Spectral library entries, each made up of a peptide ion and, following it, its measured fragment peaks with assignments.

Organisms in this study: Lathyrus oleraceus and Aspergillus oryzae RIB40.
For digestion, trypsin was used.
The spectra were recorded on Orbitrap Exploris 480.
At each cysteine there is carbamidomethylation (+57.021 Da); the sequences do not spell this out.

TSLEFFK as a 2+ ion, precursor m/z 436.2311
120.081:669 [Imm-F]
129.103:615 [y1-H2O]
135.968:229
161.093:999 [a2]
189.087:544 [b2]
201.124:288 [internal-SL]
294.182:646 [y2]
330.169:338 [internal-SLE]
390.204:268 [internal-LEF]
441.252:705 [y3]
553.808:237
570.298:604 [y4]
683.382:941 [y5]
684.377:377
743.443:491
770.414:944 [y6]
Probability: 99%

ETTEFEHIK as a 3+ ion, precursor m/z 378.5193
120.081:125 [Imm-F]
127.039:999
129.055:27
129.102:60 [y1-H2O]
130.050:29
130.087:85 [y1-NH3]
136.076:70
140.071:230
141.090:21
145.050:188
147.113:64 [y1]
157.086:106
167.082:44
168.066:21
169.085:64
181.086:52
185.092:171
187.060:115
195.076:61
199.096:123
203.102:138 [a2]
204.087:95
204.135:35
213.087:55 [b2-H2O]
216.061:29
216.088:993
217.108:65
223.155:25
230.104:25
231.098:47 [b2]
246.098:122
251.149:36
253.071:43
258.099:43
259.117:235
260.197:44 [y2]
267.108:36
271.082:67
277.128:35
286.094:745
296.123:24
315.120:86
317.136:22
319.163:21
323.499:26
329.100:46
333.131:112
337.187:48 [y5²⁺]
343.111:26
347.110:144
361.125:231
392.704:119 [y6-H2O²⁺]
393.201:79
397.258:72 [y3]
414.177:52
452.232:22 [y7²⁺]
466.229:33
508.288:25 [y4-H2O]
525.210:39
526.297:51 [y4]
629.295:24
673.371:122 [y5]
686.319:45
802.413:25 [y6]
Probability: 99%

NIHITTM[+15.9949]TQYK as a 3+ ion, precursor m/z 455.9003
120.081:108
129.102:561 [y1-H2O]
130.087:283 [y1-NH3]
136.076:565 [Imm-Y]
143.119:144
145.099:108
147.113:443 [y1]
158.094:106
175.119:123
183.110:102
185.164:184
200.140:450 [a2]
213.088:112
213.124:333
213.161:86
223.156:182
230.113:263
231.099:185
240.134:220
251.151:347
258.145:159
261.138:233 [y4-H2O²⁺]
284.123:999
301.119:213
301.187:121
302.127:342
310.138:163
310.177:415 [y2]
319.129:123
328.150:132
343.161:88
347.179:113 [b3-H2O]
359.192:107
365.193:247 [b3]
369.178:113
371.184:116
387.188:969
393.876:112
394.204:87
412.223:134
415.207:86
420.218:105
421.206:177 [y3-NH3]
438.239:176 [y3]
478.278:202 [b4]
532.283:151
532.380:94
534.278:89
539.285:523 [y4]
579.326:103 [b5]
599.326:96
622.316:143
644.353:135
662.365:122 [b6-H2O]
686.322:237 [y5]
696.358:141
726.431:142
1006.552:95
Probability: 99%

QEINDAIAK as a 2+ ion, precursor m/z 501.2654
128.107:301
129.103:34 [y1-H2O]
138.092:65
145.061:67
147.113:61 [y1]
155.119:51
161.093:40
171.077:67
173.129:547
175.119:297
183.113:73
201.123:310 [y2-NH3]
213.086:76
218.150:96 [y2]
230.114:34 [a2]
240.097:37 [b2-H2O]
241.082:118 [b2-NH3]
242.078:41
246.157:107
260.088:216
303.132:45
317.194:275
331.126:41
346.126:51
412.146:36
413.130:53
421.683:34
428.226:147 [y8-H2O²⁺]
446.237:327
456.201:81
465.189:36
483.183:68
492.262:130 [precursor-H2O²⁺]
517.300:45 [y5]
521.742:171
544.238:45
561.261:166
579.253:55
582.249:37 [b5-H2O]
607.766:127
612.245:39
621.264:34
629.267:51
630.281:82
631.348:114 [y6]
642.278:120
648.296:411
651.284:999
654.262:68 [b6-NH3]
672.257:44
679.795:110
683.796:63
692.805:66
701.808:722
706.808:31
713.313:60
723.291:34
741.309:63
744.433:86 [y7]
761.381:65
856.332:61
911.380:41
957.389:50
1020.498:38
Probability: 99%